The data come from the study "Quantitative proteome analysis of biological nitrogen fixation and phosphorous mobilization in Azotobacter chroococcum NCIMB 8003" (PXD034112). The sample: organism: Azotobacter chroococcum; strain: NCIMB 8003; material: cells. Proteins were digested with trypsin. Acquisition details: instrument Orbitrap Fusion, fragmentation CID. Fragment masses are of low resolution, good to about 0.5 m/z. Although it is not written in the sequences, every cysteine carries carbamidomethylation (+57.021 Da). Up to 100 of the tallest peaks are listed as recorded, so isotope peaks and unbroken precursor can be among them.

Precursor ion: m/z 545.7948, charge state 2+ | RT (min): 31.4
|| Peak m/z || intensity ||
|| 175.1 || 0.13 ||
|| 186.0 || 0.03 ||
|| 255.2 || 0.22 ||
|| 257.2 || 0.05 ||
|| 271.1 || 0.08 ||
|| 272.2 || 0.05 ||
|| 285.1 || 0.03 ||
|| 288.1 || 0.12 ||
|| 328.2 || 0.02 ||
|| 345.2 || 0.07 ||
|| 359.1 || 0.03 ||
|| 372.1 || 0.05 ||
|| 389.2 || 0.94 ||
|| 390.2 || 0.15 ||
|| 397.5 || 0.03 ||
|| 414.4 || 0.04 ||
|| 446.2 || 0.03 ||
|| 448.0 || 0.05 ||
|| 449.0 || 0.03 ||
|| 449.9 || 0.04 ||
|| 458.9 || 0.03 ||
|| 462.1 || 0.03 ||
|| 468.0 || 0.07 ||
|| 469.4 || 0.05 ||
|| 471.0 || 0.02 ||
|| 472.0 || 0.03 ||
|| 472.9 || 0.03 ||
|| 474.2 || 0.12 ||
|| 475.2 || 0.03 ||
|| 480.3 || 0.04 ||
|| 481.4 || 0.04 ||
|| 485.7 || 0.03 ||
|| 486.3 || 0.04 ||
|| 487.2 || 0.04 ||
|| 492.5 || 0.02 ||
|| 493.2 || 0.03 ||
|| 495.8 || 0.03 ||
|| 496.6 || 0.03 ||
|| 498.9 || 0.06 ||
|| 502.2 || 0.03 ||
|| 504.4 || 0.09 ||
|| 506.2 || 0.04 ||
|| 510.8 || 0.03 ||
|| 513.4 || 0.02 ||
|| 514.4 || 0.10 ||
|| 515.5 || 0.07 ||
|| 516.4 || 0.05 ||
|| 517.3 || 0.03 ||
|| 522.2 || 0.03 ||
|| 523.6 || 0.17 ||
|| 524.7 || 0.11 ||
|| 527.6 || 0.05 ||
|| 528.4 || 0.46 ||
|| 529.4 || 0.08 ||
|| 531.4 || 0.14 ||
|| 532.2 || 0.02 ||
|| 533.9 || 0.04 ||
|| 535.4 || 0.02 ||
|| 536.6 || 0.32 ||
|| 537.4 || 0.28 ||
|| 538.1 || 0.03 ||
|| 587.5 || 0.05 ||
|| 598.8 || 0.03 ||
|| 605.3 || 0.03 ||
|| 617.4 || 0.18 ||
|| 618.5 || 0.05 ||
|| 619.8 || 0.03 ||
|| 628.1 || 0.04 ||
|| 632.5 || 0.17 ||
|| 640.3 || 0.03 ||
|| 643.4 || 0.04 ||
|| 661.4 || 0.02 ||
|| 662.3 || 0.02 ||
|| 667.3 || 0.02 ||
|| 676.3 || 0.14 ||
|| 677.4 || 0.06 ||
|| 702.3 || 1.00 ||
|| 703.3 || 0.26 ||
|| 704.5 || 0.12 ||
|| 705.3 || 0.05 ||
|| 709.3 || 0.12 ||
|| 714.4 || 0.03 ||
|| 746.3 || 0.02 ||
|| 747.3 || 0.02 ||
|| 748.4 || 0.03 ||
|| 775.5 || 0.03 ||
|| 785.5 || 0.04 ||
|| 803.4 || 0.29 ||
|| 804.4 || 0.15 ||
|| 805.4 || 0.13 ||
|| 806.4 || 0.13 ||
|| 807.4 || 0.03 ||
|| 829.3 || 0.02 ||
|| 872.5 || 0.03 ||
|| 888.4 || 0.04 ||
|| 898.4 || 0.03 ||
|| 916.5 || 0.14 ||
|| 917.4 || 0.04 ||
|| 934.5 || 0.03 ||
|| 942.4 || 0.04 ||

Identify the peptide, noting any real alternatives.
MRGELDTLR [99%]

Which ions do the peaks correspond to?
175.1 y1 | 271.1 b2-17 or y2-17 | 288.1 b2 or y2 | 328.2 b3-17 | 345.2 b3 | 389.2 y3 | 390.2 y3 isotope | 474.2 b4 | 475.2 b4 isotope | 504.4 y4 | 536.6 precursor-18^2 | 617.4 y5 | 618.5 y5 isotope | 702.3 b6 | 703.3 b6 isotope | 746.3 y6 | 803.4 y7 | 804.4 y7 isotope | 898.4 b8-18 | 916.5 b8 | 917.4 b8 isotope

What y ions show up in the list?
y1, y3, y4, y5, y6 and y7.